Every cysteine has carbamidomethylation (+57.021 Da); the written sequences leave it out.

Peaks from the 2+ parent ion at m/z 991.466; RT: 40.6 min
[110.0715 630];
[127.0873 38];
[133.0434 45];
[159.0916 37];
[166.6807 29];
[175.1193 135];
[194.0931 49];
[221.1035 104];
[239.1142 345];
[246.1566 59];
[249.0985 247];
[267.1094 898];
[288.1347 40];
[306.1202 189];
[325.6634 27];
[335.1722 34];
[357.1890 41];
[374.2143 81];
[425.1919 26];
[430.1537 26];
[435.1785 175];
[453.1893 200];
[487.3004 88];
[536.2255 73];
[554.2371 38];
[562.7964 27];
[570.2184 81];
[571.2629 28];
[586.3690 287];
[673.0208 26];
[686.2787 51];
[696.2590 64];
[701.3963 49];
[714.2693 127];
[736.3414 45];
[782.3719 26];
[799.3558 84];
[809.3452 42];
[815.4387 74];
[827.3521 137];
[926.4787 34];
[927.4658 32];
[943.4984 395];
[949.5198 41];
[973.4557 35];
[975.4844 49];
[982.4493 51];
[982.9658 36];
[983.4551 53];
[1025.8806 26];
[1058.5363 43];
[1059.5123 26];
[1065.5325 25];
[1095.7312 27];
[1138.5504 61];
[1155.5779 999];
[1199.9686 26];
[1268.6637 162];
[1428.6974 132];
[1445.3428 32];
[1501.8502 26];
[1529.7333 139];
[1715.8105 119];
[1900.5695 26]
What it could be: {"HEWTCLPDQNDVIQAR": "99%"}
Modifications: only the fixed ones
Bond coverage: 13 of 15
Organism: Homo sapiens
Stretches of unproven order: H1-E2, P7-D8
Fragment assignments:
[110.0715 630] <immonium H>;
[127.0873 38] <?>;
[133.0434 45] <immonium C(cam)>;
[159.0916 37] <immonium W>;
[166.6807 29] <?>;
[175.1193 135] <y1+>;
[194.0931 49] <?>;
[221.1035 104] <?>;
[239.1142 345] <a2+>;
[246.1566 59] <y2+>;
[249.0985 247] <b2-H2O+>;
[267.1094 898] <b2+>;
[288.1347 40] <internal-WT>;
[306.1202 189] <?>;
[325.6634 27] <?>;
[335.1722 34] <?>;
[357.1890 41] <y3-NH3+>;
[374.2143 81] <y3+>;
[425.1919 26] <a3+>;
[430.1537 26] <?>;
[435.1785 175] <b3-H2O+>;
[453.1893 200] <b3+>;
[487.3004 88] <y4+>;
[536.2255 73] <b4-H2O+>;
[554.2371 38] <b4+>;
[562.7964 27] <?>;
[570.2184 81] <internal-PDQND>;
[571.2629 28] <?>;
[586.3690 287] <y5+>;
[673.0208 26] <?>;
[686.2787 51] <?>;
[696.2590 64] <b5-H2O+>;
[701.3963 49] <y6+>;
[714.2693 127] <b5+>;
[736.3414 45] <?>;
[782.3719 26] <?>;
[799.3558 84] <a6+>;
[809.3452 42] <b6-H2O+>;
[815.4387 74] <y7+>;
[827.3521 137] <b6+>;
[926.4787 34] <y8-NH3+>;
[927.4658 32] <?>;
[943.4984 395] <y8+>;
[949.5198 41] <?>;
[973.4557 35] <?>;
[975.4844 49] <?>;
[982.4493 51] <?>;
[982.9658 36] <?>;
[983.4551 53] <?>;
[1025.8806 26] <?>;
[1058.5363 43] <?>;
[1059.5123 26] <?>;
[1065.5325 25] <?>;
[1095.7312 27] <?>;
[1138.5504 61] <y10-NH3+>;
[1155.5779 999] <y10+>;
[1199.9686 26] <?>;
[1268.6637 162] <y11+>;
[1428.6974 132] <y12+>;
[1445.3428 32] <?>;
[1501.8502 26] <?>;
[1529.7333 139] <y13+>;
[1715.8105 119] <y14+>;
[1900.5695 26] <?>

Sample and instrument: Origin (species): Homo sapiens. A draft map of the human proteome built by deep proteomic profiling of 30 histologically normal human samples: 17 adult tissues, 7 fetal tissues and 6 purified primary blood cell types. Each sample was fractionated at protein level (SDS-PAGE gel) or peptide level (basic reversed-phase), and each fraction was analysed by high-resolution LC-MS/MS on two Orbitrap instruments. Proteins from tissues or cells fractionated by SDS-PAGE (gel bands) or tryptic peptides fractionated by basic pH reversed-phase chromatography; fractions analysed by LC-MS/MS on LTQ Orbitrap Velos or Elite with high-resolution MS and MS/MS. Conditions of this sample: clinical group: histologically normal; time: adult; material: esophagus; extract: basic reversed-phase peptide fractionation; method: basic reversed-phase fractionation, LTQ Orbitrap Velos; fraction: 03. MS2 fragmentation method: HCD.